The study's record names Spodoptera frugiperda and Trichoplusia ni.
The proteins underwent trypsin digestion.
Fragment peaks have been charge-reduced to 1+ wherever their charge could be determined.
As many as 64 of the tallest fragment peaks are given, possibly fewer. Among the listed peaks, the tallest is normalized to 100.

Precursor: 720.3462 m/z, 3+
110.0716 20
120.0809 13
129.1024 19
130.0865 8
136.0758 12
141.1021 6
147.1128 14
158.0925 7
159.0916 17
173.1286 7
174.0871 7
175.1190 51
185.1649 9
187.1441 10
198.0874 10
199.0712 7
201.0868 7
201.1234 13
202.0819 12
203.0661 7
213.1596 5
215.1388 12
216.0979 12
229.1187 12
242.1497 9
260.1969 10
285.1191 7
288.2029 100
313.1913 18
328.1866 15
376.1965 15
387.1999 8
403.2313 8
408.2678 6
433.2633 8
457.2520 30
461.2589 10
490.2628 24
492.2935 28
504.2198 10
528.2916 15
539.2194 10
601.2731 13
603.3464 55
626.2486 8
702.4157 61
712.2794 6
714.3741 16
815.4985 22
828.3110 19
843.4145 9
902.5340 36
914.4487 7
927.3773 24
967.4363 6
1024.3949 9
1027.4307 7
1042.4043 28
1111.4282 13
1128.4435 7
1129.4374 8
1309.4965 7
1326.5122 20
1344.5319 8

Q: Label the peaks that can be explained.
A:
y1+ +R: 175.1190
y2+ +L: 288.2029
y3+ +D: 403.2313
y4+ +S: 490.2628
y5+ +L: 603.3464
y6+ +V: 702.4157
y7+ +L: 815.4985
y8+ +S: 902.5340
b2+ +NS: 202.0819
b5+ +EAH: 539.2194
b6+ +S: 626.2486
b8+ +SD: 828.3110
b9+ +V: 927.3773
b10+ +D: 1042.4043
b11+ +S: 1129.4374
b13+ +QS: 1344.5319
y1-NH3+: 158.0925
b10-H2O+: 1024.3949
b11-H2O+: 1111.4282
b13-H2O+: 1326.5122
a2+: 174.0871
int SL-CO: 173.1286
int LV-CO: 185.1649
int SQ-H2O: 198.0874
int EA: 201.0868
int SL: 201.1234
int SD: 203.0661
int LV: 213.1596
int SQ: 216.0979
int DL: 229.1187
imm(H): 110.0716

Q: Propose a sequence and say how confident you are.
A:
* NSEAHSSDVDSQSLVLSDLR 0.99

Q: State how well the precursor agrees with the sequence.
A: Referenced to the computed m/z of 720.3452, the error is +1.4 ppm.

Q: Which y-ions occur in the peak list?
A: y1, y2, y3, y4, y5, y6, y7 and y8.

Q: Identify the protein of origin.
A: Leucine-rich repeat flightless-interacting protein 2 (LOC118267116, A0A9R0EIH4, Spodoptera frugiperda), residues 81 to 100 (not unique: other genes encoding it, 1).

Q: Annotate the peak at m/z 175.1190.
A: Ion y1+ is the peak at m/z 175.1190: the last residue (R), charge 1+.